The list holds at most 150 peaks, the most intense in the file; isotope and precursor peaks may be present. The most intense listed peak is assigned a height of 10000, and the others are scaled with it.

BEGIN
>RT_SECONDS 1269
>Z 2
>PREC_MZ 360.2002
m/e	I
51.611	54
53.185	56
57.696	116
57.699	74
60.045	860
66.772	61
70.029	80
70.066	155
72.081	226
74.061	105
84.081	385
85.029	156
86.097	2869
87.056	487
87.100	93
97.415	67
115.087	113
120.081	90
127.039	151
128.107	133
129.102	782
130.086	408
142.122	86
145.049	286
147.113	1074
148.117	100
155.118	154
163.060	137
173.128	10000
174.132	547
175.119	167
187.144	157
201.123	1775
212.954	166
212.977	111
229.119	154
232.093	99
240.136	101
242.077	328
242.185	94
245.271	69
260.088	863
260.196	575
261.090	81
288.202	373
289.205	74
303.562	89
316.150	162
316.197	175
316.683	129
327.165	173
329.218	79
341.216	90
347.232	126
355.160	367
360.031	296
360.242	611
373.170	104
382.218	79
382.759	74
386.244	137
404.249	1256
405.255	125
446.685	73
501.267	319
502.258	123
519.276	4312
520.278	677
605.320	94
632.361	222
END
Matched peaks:
60.045 immonium S
84.081 immonium K-NH3
86.097 immonium L/I
87.100 immonium L/I M+1
129.102 y1-H2O
130.086 y1-NH3
147.113 y1
148.117 y1 M+1
173.128 a2
174.132 a2 M+1
201.123 b2
242.077 int. SDG-H2O
242.185 y2-H2O
260.088 int. SDG
260.196 y2
261.090 int. SDG M+1
316.150 b3
329.218 y3-H2O
347.232 y3
355.160 b4-H2O
373.170 b4
404.249 y4
405.255 y4 M+1
501.267 y5-H2O
519.276 y5
520.278 y5 M+1
Shortlist:
#1 LSDGSLK - 0.60
#2 SLDGSLK - 0.35

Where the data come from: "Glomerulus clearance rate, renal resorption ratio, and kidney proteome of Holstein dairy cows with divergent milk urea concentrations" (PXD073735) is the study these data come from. Species: Bos taurus. Recorded for this sample: strain: German Holstein; material: kidney cortex and medulla; medium: total mixed ration, 15% crude protein. The protein sample was treated with trypsin for digestion. The data come from Q Exactive HF.